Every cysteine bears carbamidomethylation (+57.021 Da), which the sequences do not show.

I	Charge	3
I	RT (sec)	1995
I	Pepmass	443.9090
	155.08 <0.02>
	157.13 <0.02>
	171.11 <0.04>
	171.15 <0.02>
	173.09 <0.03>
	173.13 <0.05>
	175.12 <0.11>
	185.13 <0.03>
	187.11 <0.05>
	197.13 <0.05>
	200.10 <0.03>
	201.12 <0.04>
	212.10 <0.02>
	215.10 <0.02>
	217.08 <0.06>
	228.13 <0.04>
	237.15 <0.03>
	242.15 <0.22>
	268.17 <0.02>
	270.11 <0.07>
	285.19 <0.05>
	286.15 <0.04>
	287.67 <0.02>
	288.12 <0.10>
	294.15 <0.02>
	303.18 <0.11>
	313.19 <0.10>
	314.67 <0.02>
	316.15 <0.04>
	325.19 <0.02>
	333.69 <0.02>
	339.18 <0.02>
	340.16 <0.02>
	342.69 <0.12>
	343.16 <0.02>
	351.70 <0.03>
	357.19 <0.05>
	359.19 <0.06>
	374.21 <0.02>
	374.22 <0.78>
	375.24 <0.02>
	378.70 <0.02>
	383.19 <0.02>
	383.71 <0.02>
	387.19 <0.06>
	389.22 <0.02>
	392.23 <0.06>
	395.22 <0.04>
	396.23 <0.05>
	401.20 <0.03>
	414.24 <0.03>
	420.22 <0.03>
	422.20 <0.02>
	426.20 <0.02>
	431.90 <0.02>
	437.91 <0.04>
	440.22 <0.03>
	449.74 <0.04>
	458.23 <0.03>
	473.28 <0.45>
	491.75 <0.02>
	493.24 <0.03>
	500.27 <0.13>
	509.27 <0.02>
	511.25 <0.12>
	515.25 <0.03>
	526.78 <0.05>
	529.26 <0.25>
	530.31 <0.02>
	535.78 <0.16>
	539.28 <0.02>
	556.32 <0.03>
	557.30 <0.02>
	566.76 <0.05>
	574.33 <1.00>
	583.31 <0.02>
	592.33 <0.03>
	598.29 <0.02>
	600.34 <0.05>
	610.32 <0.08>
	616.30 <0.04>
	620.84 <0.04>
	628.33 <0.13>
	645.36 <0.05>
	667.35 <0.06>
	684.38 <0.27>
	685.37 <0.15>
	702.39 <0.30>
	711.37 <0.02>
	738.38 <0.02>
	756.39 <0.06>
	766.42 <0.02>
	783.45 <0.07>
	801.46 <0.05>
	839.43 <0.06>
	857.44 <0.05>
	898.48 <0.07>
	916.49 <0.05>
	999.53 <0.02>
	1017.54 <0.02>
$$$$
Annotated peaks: y1 = 175.12; y2 = 303.18; y3 = 374.22; y4 = 473.28; y4 2+ = 237.15; y5 = 574.33; y5 2+ = 287.67; y6 = 702.39; y6 2+ = 351.70; y7 = 801.46; y8 = 916.49; y9 = 1017.54; y9 2+ = 509.27; b3 = 242.15; b4 = 313.19; b5 = 414.24; b6 = 529.26; b7 = 628.33; b8 = 756.39; b9 = 857.44; y2-NH3 = 286.15; y3-NH3 = 357.19; y5-H2O = 556.32; y6-H2O = 684.38; y6-NH3 = 685.37; y6-H2O 2+ = 342.69; y7-H2O = 783.45; y7-H2O 2+ = 392.23; y8-H2O = 898.48; y8-H2O 2+ = 449.74; y9-H2O = 999.53; y9-H2O 2+ = 500.27; y10-H2O 2+ = 535.78; y11-H2O 2+ = 592.33; y12-H2O 2+ = 620.84; b5-H2O = 396.23; b6-H2O = 511.25; b7-H2O = 610.32; b8-H2O = 738.38; b9-H2O = 839.43; a4 = 285.19; a7 = 600.34; parent-H2O 3+ = 437.91; internal-AT-H2O = 155.08; internal-LA-CO = 157.13; internal-GL = 171.11; internal-AT = 173.09; internal-TV-CO = 173.13; internal-LA = 185.13; internal-DV-CO = 187.11; internal-AQ = 200.10; internal-TV = 201.12; internal-DV = 215.10; internal-TD = 217.08; internal-VQ = 228.13; internal-ATD-H2O = 270.11; internal-ATD = 288.12; internal-TDV = 316.15; internal-DVQ = 343.16; internal-ATDV = 387.19; internal-LATD = 401.20
Hits: {"AGLATDVQTVAQR": "99%"}
Monoisotopic mass: 1328.7048 Da | Error: +0.3 ppm | Bond coverage: 10 of 12 | From protein: Proteasome subunit beta type-3 (PSMB3, P49720) | Residues: 54-66 | Precursor neutral mass: 1328.705 Da | Cleavage: one end was not made by the enzyme | Order taken from the database: A1-L3

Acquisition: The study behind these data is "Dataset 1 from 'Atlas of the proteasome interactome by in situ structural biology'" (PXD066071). Sample origin: Homo sapiens. Sample details: treatment: in situ SDA crosslinking with UV; fraction: SEC fraction 10. Protein digestion was performed with trypsin. Note that the instrument was Orbitrap Eclipse.